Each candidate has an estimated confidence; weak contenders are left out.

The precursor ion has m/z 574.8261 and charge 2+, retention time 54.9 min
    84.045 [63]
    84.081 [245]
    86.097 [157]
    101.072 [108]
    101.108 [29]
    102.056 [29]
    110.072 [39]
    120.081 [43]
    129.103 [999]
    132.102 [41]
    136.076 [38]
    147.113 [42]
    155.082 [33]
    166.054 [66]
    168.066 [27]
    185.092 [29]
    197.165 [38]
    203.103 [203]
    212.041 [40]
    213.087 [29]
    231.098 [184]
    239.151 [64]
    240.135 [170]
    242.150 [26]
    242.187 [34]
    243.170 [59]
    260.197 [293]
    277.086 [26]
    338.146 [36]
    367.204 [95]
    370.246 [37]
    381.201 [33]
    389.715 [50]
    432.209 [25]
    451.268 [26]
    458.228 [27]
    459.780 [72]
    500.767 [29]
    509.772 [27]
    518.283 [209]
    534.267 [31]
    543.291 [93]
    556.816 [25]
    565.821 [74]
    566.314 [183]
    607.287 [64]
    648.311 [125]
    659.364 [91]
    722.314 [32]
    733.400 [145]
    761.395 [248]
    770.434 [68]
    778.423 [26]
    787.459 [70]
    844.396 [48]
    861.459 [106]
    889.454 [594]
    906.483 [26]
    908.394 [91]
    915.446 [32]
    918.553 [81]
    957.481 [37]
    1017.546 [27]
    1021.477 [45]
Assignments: 132.102: y1 +L, 260.197: y2 +K, 918.553: y7, 459.780: y7^2+, 231.098: b2 +TE, 534.267: b4 +FR, 648.311: b5 +N, 761.395: b6 +I, 381.201: b6^2+, 889.454: b7 +Q, 1017.546: b8 +K, 242.187: y2-H2O, 243.170: y2-NH3, 370.246: y3-H2O, 451.268: y7-NH3^2+, 213.087: b2-H2O, 500.767: b8-NH3^2+, 203.103: a2, 733.400: a6, 861.459: a7, 565.821: prec-H2O^2+, 566.314: prec-NH3^2+, 242.150: int(IQ), 84.045: E-H2O immonium, 84.081: K-NH3 immonium, 86.097: L/I immonium, 101.072: Q immonium, 101.108: K immonium, 102.056: E immonium, 120.081: F immonium
Sequences that fit:
1. TEFRNIQKL - very strong, 99%
Modifications: none
Calculated mass: 1147.6350 Da
Precursor mass error: +2.3 ppm
Backbone bonds with an ion: 6 of 8
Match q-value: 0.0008
From protein: Proliferation marker protein Ki-67 (MKI67, P46013)
Species: Homo sapiens
Neutral mass: 1147.638 Da

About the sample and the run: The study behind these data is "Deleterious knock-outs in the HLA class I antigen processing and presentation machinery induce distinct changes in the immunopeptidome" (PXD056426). organism=Homo sapiens. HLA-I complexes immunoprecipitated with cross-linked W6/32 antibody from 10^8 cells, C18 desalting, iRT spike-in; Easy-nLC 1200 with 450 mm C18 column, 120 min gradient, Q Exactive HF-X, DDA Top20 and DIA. Prep note: protease digestion skipped. Frag. method: HCD.